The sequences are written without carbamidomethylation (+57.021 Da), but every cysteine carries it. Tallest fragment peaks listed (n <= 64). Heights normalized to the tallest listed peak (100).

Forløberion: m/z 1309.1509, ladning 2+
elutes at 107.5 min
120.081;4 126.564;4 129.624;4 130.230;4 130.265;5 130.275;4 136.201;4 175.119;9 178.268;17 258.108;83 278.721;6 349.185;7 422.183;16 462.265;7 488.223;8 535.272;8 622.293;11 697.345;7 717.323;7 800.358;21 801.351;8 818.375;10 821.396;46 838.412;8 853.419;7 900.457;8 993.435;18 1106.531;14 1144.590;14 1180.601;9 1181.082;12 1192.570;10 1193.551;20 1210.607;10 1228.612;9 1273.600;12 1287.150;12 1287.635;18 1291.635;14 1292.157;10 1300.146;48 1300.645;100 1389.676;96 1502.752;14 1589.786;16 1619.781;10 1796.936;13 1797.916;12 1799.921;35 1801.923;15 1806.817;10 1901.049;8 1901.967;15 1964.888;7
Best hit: (carb)-DVVMTQTPLSLPVSLGDQASISCR (toss-up, 40%) or something unlisted (toss-up, 60%)
Interpreted peaks: 175.119: y1, 258.108: b2, 422.183: y3, 488.223: b4, 535.272: y4, 622.293: y5, 717.323: b6, 800.358: b7-H2O, 801.351: b7-NH3, 818.375: b7, 821.396: y7, 900.457: y17^2, 993.435: y9, 1106.531: y10, 1180.601: y22^2, 1193.551: y11, 1210.607: b11-H2O, 1228.612: b11, 1300.146: precursor-H2O^2, 1300.645: precursor-NH3^2, 1389.676: y13, 1502.752: y14, 1589.786: y15, 1796.936: b17, 1799.921: y17

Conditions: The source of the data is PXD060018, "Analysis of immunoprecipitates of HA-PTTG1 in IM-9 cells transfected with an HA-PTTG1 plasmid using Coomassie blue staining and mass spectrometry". Organism of origin: Homo sapiens. Recorded for this sample: strain: IM-9; material: cells; genotype: overexpression of HA-PTTG1; treatment: anti-HA immunoprecipitation (bait HA-PTTG1); extract: anti-HA agarose immunoprecipitate, SDS-PAGE gel bands. For digestion, trypsin was used. Fragmentation by HCD; spectra measured on LTQ Orbitrap.